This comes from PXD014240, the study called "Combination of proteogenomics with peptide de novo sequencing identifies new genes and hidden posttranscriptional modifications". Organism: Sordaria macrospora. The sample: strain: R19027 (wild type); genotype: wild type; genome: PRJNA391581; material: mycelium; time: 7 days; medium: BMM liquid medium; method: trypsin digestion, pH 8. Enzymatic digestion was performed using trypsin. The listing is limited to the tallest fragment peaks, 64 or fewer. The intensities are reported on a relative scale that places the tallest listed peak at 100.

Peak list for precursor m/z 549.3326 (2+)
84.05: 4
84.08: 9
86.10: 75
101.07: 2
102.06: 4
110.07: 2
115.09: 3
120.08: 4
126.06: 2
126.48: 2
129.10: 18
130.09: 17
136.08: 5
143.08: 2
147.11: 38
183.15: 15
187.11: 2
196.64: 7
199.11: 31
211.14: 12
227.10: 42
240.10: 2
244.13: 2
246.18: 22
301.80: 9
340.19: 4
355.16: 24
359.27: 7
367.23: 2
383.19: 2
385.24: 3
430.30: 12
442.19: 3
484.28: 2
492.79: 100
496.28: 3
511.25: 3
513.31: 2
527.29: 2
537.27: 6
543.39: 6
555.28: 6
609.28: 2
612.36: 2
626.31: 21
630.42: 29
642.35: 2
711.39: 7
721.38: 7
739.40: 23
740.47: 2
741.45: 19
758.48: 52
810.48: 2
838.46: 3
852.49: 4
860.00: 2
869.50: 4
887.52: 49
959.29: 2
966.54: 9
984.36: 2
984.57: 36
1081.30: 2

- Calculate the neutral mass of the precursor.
  From (m/z − 1.00728) × 2 we get 1096.651 Da.

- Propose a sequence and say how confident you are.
  IPEQSLALVK - 0.99

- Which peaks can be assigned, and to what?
  147.11 y1; 246.18 y2; 359.27 y3; 430.30 y4; 543.39 y5; 630.42 y6; 758.48 y7; 887.52 y8; 984.57 y9; 492.79 y9^2; 211.14 b2; 340.19 b3; 555.28 b5; 739.40 b7; 852.49 b8; 129.10 y1-H2O; 130.09 y1-NH3; 740.47 y7-H2O; 741.45 y7-NH3; 869.50 y8-H2O; 484.28 y9-NH3^2; 537.27 b5-H2O; 721.38 b7-H2O; 183.15 a2; 199.11 int(PE-CO); 227.10 int(PE); 355.16 int(PEQ); 385.24 int(SLAL); 442.19 int(PEQS); 626.31 int(PEQSLA); 84.05 imm E-H2O; 84.08 imm K-NH3; 86.10 imm L/I; 101.07 imm Q; 102.06 imm E

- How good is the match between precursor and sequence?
  The expected m/z is 549.3319, making the error +1.3 ppm.

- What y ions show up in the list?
  y1, y2, y3, y4, y5, y6, y7, y8 and y9.

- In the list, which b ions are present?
  b2, b3, b5, b7 and b8.

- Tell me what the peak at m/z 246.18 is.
  The peak at m/z 246.18 belongs to y2, i.e. the last 2 residues (VK), charge 1+.